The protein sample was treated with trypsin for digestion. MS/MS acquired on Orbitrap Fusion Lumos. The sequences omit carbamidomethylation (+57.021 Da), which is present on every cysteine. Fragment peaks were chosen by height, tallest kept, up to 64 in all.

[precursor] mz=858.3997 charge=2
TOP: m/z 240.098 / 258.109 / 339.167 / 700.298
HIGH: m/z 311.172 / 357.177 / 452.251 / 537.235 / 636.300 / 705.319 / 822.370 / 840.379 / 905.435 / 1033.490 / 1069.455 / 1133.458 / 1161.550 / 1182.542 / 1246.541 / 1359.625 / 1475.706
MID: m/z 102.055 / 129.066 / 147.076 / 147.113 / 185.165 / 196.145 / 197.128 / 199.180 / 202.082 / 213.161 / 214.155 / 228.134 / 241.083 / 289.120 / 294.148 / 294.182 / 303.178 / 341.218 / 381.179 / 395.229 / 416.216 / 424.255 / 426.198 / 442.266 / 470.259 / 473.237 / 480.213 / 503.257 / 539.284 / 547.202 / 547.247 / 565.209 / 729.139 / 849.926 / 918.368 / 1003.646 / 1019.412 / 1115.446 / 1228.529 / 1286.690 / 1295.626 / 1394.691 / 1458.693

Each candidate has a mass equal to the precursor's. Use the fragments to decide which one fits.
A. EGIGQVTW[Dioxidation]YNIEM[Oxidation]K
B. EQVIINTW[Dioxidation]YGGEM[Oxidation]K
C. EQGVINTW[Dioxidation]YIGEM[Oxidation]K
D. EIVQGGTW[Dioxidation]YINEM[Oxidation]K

Best fit: B

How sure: 0.90
Fragment assignments: 102.055 a1; 147.113 y1; 185.165 internal VI-CO; 213.161 internal VI; 228.134 internal QV; 240.098 b2-H2O; 241.083 b2-NH3; 258.109 b2; 294.148 y2; 339.167 b3-H2O; 341.218 internal QVI; 357.177 b3; 416.216 y4-CH4SO; 442.266 a4; 452.251 b4-H2O; 470.259 b4; 473.237 y5-CH4SO; 480.213 y4; 537.235 y5; 636.300 y6-CH4SO; 700.298 y6; 918.368 y7; 1019.412 y8; 1069.455 y9-CH4SO; 1115.446 y9-H2O; 1133.458 y9; 1161.550 b9-H2O; 1182.542 y10-CH4SO; 1228.529 y10-H2O; 1246.541 y10; 1295.626 y11-CH4SO; 1359.625 y11; 1394.691 y12-CH4SO; 1458.693 y12